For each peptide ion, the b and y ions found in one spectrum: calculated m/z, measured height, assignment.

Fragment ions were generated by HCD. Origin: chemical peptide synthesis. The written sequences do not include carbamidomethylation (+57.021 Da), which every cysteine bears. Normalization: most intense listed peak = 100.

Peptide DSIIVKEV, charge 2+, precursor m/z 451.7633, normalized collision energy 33
118.086	14	y_1
203.066	25	b_2
247.129	5	y_2
294.192	3	y_5(2+)
316.150	20	b_3
375.224	100	y_3
429.234	6	b_4
474.292	51	y_4
587.376	40	y_5
700.460	6	y_6
785.440	6	b_7

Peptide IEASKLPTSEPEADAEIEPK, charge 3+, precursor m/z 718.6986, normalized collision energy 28
147.113	3	y_1
187.108	1	y_3(2+)
243.134	53	b_2
244.166	28	y_2
314.171	7	b_3
373.208	5	y_3
401.203	2	b_4
486.292	6	y_4
528.782	4	b_10(2+)
529.298	10	b_5
549.769	100	y_10(2+)
614.291	1	y_11(2+)
615.335	4	y_5
641.830	1	b_12(2+)
642.382	12	b_6
677.348	4	b_13(2+)
686.372	12	y_6
708.330	1	y_13(2+)
756.857	6	y_14(2+)
770.380	1	b_15(2+)
801.399	12	y_7
813.399	3	y_15(2+)
840.483	3	b_8
872.436	20	y_8
877.446	3	y_16(2+)
920.962	5	y_17(2+)
927.515	5	b_9
956.481	29	y_18(2+)
1001.479	9	y_9
1021.002	9	y_19(2+)
1056.557	21	b_10
1098.531	34	y_10
1227.574	2	y_11
1314.606	2	y_12
1512.706	9	y_14

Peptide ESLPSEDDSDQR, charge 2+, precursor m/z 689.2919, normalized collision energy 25
175.119	1	y_1
217.082	6	b_2
303.178	8	y_2
330.166	3	b_3
418.204	1	y_3
427.219	1	b_4
505.237	3	y_4
524.713	100	y_9(2+)
581.255	15	y_10(2+)
620.263	3	y_5
624.771	1	y_11(2+)
643.293	1	b_6
735.290	7	y_6
864.333	5	y_7
873.347	1	b_8
951.365	9	y_8
1048.418	46	y_9
1075.406	1	b_10
1161.502	1	y_10
1248.534	1	y_11

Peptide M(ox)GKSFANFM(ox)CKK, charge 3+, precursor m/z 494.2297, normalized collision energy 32
147.113	49	y_1
167.083	4	b_3(2+)
205.064	16	b_2
218.123	2	y_3(2+)
275.208	23	y_2
284.133	4	b_5(2+)
291.641	11	y_4(2+)
319.652	9	b_6(2+)
365.175	71	y_5(2+)
376.673	12	b_7(2+)
420.191	19	b_4
422.196	29	y_6(2+)
435.238	74	y_3
450.208	8	b_8(2+)
457.715	30	y_7(2+)
531.249	25	y_8(2+)
567.260	56	b_5
574.765	94	y_9(2+)
582.274	100	y_4
638.297	58	b_6
638.812	18	y_10(2+)
667.323	33	y_11(2+)
729.342	78	y_5
752.340	45	b_7
843.385	44	y_6
899.408	7	b_8
914.422	19	y_7
1061.491	5	y_8
1148.523	6	y_9

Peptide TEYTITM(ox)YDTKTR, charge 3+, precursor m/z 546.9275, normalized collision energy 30
175.119	16	y_1
231.098	100	b_2
253.158	3	y_4(2+)
276.167	10	y_2
394.161	4	b_3
465.721	14	y_7(2+)
505.309	21	y_4
516.245	74	y_8(2+)
572.787	54	y_9(2+)
620.336	17	y_5
623.311	56	y_10(2+)
704.842	83	y_11(2+)
769.364	4	y_12(2+)
783.400	43	y_6
930.435	17	y_7
1031.483	49	y_8
1144.567	8	y_9

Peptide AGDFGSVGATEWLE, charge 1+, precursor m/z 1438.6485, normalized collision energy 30
129.066	7	b_2
244.093	29	b_3
261.145	18	y_2
391.161	18	b_4
447.224	55	y_3
448.183	63	b_5
535.215	73	b_6
634.283	100	b_7
677.314	12	y_5
691.305	43	b_8
762.342	68	b_9
805.373	11	y_7
863.389	41	b_10
904.441	24	y_8
992.432	51	b_11
1178.511	44	b_12
1291.595	34	b_13

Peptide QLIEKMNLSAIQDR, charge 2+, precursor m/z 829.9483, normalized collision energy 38
175.119	100	y_1
242.150	43	b_2
355.234	30	b_3
418.204	11	y_3
531.289	11	y_4
602.326	12	y_5
689.358	48	y_6
802.442	26	y_7
916.485	45	y_8
1047.525	61	y_9
1175.620	13	y_10
1304.663	31	y_11

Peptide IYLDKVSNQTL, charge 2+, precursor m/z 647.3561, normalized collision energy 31
132.102	13	y_1
233.150	41	y_2
277.155	100	b_2
361.208	4	y_3
390.239	6	b_3
475.251	2	y_4
505.266	7	b_4
531.285	3	b_9(2+)
562.283	5	y_5
581.809	7	b_10(2+)
633.361	6	b_5
661.352	3	y_6
732.429	15	b_6
789.446	12	y_7
819.461	7	b_7
904.473	30	y_8
933.504	9	b_8
1017.557	73	y_9
1061.563	15	b_9
1162.610	3	b_10
1180.621	18	y_10

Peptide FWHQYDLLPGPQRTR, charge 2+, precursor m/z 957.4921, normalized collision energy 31
175.119	29	y_1
471.214	50	b_3
519.314	29	y_9(2+)
599.273	29	b_4
722.389	10	y_12(2+)
762.336	14	b_5
790.918	52	y_13(2+)
811.453	47	y_7
877.363	82	b_6
883.958	16	y_14(2+)
924.537	13	y_8
990.447	25	b_7
1037.621	100	y_9
1103.531	45	b_8
1152.648	10	y_10

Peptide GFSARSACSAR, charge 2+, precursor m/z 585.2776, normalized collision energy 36
175.119	100	y_1
205.097	46	b_2
246.156	12	y_2
292.129	24	b_3
333.188	10	y_3
404.198	2	y_7(2+)
419.187	2	b_8(2+)
439.717	11	y_8(2+)
483.233	10	y_9(2+)
493.219	17	y_4
519.267	19	b_5
556.767	4	y_10(2+)
564.256	40	y_5
606.299	7	b_6
651.288	97	y_6
677.337	13	b_7
837.367	18	b_8
924.399	26	b_9
995.436	32	b_10

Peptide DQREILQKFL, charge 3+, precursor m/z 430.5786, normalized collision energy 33
132.102	21	y_1
200.601	6	b_3(2+)
244.093	12	b_2
265.122	25	b_4(2+)
268.166	1	y_4(2+)
279.170	24	y_2
321.664	3	b_5(2+)
324.708	9	y_5(2+)
378.206	1	b_6(2+)
400.194	21	b_3
407.265	41	y_3
523.821	4	y_8(2+)
529.237	100	b_4
535.324	23	y_4
579.817	6	b_9(2+)
587.851	1	y_9(2+)
642.321	58	b_5
648.408	11	y_5
755.405	7	b_6
883.463	5	b_7
1011.558	1	b_8